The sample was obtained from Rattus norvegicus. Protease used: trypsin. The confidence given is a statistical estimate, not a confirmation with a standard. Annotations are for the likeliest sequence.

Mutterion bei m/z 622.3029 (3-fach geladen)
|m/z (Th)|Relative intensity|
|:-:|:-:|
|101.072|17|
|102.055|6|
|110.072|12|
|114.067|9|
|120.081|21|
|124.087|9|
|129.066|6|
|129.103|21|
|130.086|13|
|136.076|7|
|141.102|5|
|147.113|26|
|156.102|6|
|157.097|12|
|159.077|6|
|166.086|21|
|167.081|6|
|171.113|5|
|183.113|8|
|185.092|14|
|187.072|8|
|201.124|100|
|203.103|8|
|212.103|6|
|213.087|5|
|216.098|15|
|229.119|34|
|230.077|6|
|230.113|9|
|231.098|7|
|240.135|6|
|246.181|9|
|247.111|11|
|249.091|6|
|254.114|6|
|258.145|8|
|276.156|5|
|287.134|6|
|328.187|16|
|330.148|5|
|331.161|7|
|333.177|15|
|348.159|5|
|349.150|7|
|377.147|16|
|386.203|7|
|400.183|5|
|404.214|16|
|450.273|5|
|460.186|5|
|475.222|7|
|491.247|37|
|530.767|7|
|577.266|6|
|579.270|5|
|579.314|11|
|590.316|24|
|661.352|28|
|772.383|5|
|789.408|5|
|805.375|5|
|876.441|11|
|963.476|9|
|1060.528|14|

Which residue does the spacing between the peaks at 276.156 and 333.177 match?
Gap: 57.021 | Match: glycine (G) | Residue mass: 57.021

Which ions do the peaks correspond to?
ion	m/z
y1 +K	147.113
y2 +E	276.156
y3 +G	333.177
y4 +A	404.214
y5 +S	491.247
y6 +V	590.316
y7 +A	661.352
y8 +Q	789.408
y9 +S	876.441
y10 +S	963.476
y11 +P	1060.528
y11(2+)	530.767
b2 +DI	229.119
b3 +V	328.187
b4 +M(ox)	475.222
b7 +TQT	805.375
y1-H2O	129.103
y1-NH3	130.086
y2-H2O	258.145
y4-H2O	386.203
y8-NH3	772.383
a2	201.124
AG internal	129.066
PS-CO internal	157.097
SA internal	159.077
PS-H2O internal	167.081
AV internal	171.113
PS internal	185.092
GE internal	187.072
TQ-H2O internal	212.103
SQ internal	216.098
TQ internal	230.113
VM(ox) internal	247.111
M(ox)T internal	249.091
SQA internal	287.134
VM(ox)T-H2O internal	330.148
TQT internal	331.161
VM(ox)T internal	348.159
M(ox)TQ internal	377.147
PSSQ internal	400.183
imm. Q	101.072
imm. E	102.055

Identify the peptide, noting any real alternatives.
DIVM(ox)TQTPSSQAVSAGEK
Confidence: high

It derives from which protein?
Ig-like domain-containing protein (Igkvl6, F1M1R0), residues 52 to 69; number of other genes with the same peptide: 1.

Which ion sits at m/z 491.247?
m/z 491.247 is y5: the last 5 residues (SAGEK), charge 1+.

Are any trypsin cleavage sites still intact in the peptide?
No, none.